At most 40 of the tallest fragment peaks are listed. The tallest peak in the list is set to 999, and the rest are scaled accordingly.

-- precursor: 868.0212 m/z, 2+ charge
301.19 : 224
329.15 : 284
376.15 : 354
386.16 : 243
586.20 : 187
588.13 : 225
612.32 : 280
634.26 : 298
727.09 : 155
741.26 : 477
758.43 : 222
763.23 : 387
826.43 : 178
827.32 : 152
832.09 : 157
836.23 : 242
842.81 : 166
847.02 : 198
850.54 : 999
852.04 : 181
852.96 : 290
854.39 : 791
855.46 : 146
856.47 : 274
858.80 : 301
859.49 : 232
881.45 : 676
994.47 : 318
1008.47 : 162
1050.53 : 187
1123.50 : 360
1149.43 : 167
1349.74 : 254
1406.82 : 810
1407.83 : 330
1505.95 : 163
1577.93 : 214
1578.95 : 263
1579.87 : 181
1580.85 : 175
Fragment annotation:
mz,ion
301.19,a1
329.15,b1
386.16,b2
586.20,y5
612.32,b4
741.26,b5
826.43,a6
836.23,b6-H2O
854.39,b6
855.46,b6 M+1
858.80,p-H2O(2+)
881.45,y8
994.47,y9
1050.53,b8
1123.50,y10
1149.43,b9
1349.74,y12
1406.82,y13
1407.83,y13 M+1
Putative peptide: (tmt)-VGPEELPVVGQLLR
Posterior probability: 99%
Chemical formula: C76[13C]4H136N19[15N]O22 | Calculated monoisotopic mass: 1734.0243 Da | Precursor mass error: +2.1 ppm | Protein: Testis-expressed protein 10 (TEX10, Q9NXF1) | Organism: Homo sapiens

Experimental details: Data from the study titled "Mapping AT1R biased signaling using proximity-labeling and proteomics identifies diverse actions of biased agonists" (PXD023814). The sample analysed here came from Homo sapiens. Sample details: material: cells (streptavidin-enriched proximity-labeled proteins); genotype: doxycycline-inducible AT1R-APEX overexpression; extract: biotin-streptavidin enrichment; method: TMT multiplexed labeling, Orbitrap. The digest was prepared with trypsin. Fragment ions were generated by CID. The fragment scans are low resolution (about ±0.5 m/z).